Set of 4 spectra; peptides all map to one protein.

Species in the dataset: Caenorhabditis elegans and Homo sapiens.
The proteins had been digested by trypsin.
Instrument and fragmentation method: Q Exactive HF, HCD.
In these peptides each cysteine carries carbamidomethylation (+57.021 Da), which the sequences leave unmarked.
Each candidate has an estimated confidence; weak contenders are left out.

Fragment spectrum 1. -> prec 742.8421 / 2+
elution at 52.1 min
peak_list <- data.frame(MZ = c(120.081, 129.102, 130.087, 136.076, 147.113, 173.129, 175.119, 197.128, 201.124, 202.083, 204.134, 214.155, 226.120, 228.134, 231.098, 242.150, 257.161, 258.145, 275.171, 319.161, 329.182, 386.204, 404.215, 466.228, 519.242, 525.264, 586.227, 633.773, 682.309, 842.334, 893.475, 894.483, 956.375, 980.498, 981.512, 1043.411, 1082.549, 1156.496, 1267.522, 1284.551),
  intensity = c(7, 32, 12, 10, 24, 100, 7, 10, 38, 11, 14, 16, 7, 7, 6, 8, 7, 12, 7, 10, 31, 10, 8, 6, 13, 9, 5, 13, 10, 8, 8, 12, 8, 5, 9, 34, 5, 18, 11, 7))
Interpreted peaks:
- 147.113: y1
- 275.171: y2
- 404.215: y3
- 519.242: y4
- 682.309: y5
- 842.334: y6
- 956.375: y7
- 1043.411: y8
- 1156.496: y9
- 1284.551: y10
- 201.124: b2
- 329.182: b3
- 129.102: y1-H2O
- 130.087: y1-NH3
- 257.161: y2-H2O
- 258.145: y2-NH3
- 386.204: y3-H2O
- 1267.522: y10-NH3
- 633.773: y10-H2O++
- 173.129: a2
- 202.083: SN internal
- 214.155: QL-CO internal
- 228.134: VQ internal
- 242.150: QL internal
- 136.076: imm. Y
Match: TVQLSNCYDEQK (0.99)

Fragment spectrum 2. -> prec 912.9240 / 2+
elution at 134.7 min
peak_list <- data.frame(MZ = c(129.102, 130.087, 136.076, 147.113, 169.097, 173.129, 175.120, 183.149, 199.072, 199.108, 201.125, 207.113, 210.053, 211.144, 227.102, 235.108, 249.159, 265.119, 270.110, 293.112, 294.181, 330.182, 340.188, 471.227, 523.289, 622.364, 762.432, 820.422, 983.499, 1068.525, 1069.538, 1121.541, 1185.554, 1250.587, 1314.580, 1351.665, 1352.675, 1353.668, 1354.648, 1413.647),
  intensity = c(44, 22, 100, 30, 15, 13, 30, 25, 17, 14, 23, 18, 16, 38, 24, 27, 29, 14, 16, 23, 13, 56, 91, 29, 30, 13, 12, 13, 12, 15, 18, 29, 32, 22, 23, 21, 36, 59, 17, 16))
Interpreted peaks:
- 147.113: y1
- 294.181: y2
- 523.289: y5
- 622.364: y6
- 983.499: y9
- 1185.554: y11
- 1314.580: y12
- 235.108: b2
- 129.102: y1-H2O
- 130.087: y1-NH3
- 820.422: y8-CH4SO
- 1250.587: y12-CH4SO
- 1413.647: y13-CH4SO
- 330.182: b3-H2O
- 207.113: a2
- 136.076: imm. Y
Match: FSLYESDVDM(+15.99)VGTAFK (0.99)

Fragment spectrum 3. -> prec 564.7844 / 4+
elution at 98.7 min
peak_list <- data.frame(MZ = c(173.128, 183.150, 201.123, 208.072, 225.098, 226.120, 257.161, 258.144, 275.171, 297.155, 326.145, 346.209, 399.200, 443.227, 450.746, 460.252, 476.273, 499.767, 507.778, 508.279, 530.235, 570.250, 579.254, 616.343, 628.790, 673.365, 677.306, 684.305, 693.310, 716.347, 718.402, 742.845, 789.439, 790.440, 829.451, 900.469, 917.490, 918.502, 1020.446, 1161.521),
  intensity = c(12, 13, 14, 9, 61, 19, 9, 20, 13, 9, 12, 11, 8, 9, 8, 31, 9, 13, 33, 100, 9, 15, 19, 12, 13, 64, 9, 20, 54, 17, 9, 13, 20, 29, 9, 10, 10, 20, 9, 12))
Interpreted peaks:
- 275.171: y2
- 346.209: y3
- 460.252: y4
- 616.343: y6
- 673.365: y7
- 225.098: b2
- 326.145: b3
- 530.235: b5
- 677.306: b6
- 1020.446: b9
- 579.254: b10++
- 628.790: b11++
- 693.310: b12++
- 742.845: b13++
- 257.161: y2-H2O
- 258.144: y2-NH3
- 443.227: y4-NH3
- 570.250: b10-H2O++
- 684.305: b12-H2O++
Match: SHTGFFVEDHVEVVGGVNAQK (0.99)
Likely co-fragmented peptide: LPQALESLEK/2 at m/z 564.32, with y4 476.273, y6 718.402, y7 789.439, y8 917.490

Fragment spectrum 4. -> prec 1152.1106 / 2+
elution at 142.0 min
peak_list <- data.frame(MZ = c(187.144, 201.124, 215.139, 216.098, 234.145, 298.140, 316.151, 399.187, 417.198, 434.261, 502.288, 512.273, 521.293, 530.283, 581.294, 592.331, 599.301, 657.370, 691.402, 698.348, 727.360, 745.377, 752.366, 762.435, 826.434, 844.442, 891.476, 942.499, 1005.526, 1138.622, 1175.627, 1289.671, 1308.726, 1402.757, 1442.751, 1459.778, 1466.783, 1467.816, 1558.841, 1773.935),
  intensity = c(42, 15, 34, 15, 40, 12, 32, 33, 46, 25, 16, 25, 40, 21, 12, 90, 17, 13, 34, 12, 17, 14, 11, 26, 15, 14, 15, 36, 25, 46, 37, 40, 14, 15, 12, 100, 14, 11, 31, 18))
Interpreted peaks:
- 234.145: y2
- 434.261: y4
- 521.293: y5
- 592.331: y6
- 691.402: y7
- 762.435: y8
- 891.476: y9
- 1005.526: y10
- 1175.627: y12
- 1289.671: y13
- 1402.757: y14
- 1459.778: y15
- 1558.841: y16
- 1773.935: y18
- 215.139: b2
- 417.198: b4
- 530.283: b5
- 745.377: b7
- 844.442: b8
- 1442.751: y15-NH3
- 399.187: b4-H2O
- 512.273: b5-H2O
- 599.301: b6-H2O
- 727.360: b7-H2O
- 826.434: b8-H2O
- 187.144: a2
- 502.288: a5
- 201.124: LS internal
- 216.098: SQ internal
- 298.140: LSD-H2O internal
- 316.151: LSD internal
Match: TLSDLSQVGLNGLNEAVASSISK (0.99)
Likely co-fragmented peptide: YLFNGQLSAGLPVPSTPQGISR/2 at m/z 1151.62, with y6 657.370, y9 942.499, y11 1138.622, y13 1308.726

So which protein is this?
Uncharacterized protein Y92H12BR.3 (Y92H12BR.3, Q9BPN8, Caenorhabditis elegans).

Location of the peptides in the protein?
SHTGFFVEDHVEVVGGVNAQK (147-167), FSLYESDVDMVGTAFK (376-391), TVQLSNCYDEQK (447-458), TLSDLSQVGLNGLNEAVASSISK (472-494).

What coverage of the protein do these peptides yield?
The protein has 637 residues and they cover 72 of them (11%).